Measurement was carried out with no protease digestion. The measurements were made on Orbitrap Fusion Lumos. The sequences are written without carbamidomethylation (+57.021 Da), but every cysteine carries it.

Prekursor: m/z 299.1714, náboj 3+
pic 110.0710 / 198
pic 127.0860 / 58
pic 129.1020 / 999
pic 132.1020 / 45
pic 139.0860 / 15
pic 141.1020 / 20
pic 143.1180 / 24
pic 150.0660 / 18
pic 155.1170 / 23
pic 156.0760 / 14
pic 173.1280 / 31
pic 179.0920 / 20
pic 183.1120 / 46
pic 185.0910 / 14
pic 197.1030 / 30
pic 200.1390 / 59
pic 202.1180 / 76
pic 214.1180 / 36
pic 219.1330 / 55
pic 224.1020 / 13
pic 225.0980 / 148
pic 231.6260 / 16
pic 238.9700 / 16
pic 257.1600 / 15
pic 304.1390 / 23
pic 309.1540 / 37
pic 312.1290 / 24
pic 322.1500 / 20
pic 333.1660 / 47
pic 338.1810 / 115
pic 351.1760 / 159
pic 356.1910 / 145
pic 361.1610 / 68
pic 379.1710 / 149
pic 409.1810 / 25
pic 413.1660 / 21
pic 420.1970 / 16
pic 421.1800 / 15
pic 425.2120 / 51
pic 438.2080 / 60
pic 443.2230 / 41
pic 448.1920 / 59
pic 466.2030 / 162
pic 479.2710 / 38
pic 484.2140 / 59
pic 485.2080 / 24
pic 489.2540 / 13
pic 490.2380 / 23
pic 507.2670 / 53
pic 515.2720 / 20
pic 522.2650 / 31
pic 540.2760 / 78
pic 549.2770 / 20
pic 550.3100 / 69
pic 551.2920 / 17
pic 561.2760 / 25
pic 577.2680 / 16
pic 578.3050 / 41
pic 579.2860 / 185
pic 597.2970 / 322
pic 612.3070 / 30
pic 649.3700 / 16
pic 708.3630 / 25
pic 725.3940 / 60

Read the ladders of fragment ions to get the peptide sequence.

The precursor at m/z 299.1714 with charge 3+ has a neutral mass of 894.492 Da.

We read the y series from the C-terminus, starting from water plus a proton (19.018):
y1 132.1020: +113.0842 = L/I
y2 219.1330: +87.0310 = S
y3 356.1910: +137.0580 = H
y4 443.2230: +87.0320 = S
y5 540.2760: +97.0530 = P
y6 597.2970: +57.0210 = G
y7 725.3940: +128.0970 = K
Mass difference, last y ion to MH+: 170.11 = a gap that may be A + V, or G + L/I (this step gives no order)

What the steps support is <170.11>KGPSHSL; they leave the rest open. L = Leu or Ile.

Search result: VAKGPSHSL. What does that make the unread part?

The gap of 170.11 is VA, calculated 170.106.
The peptide's calculated mass is 894.492 Da.

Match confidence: 99%
Fragment ions:
y1 132.1020
y2 219.1330
y3 356.1910
y4 443.2230
y5 540.2760
y6 597.2970
y7 725.3940
y3-H2O 338.1810
y4-H2O 425.2120
y5-H2O 522.2650
y6-H2O 579.2860
y7-NH3 708.3630
b3-H2O++ 141.1020
a2 143.1180
AKG internal 257.1600
PSH-H2O internal 304.1390
SHS internal 312.1290
PSH internal 322.1500
GPSH internal 379.1710
PSHS internal 409.1810
immonium H 110.0710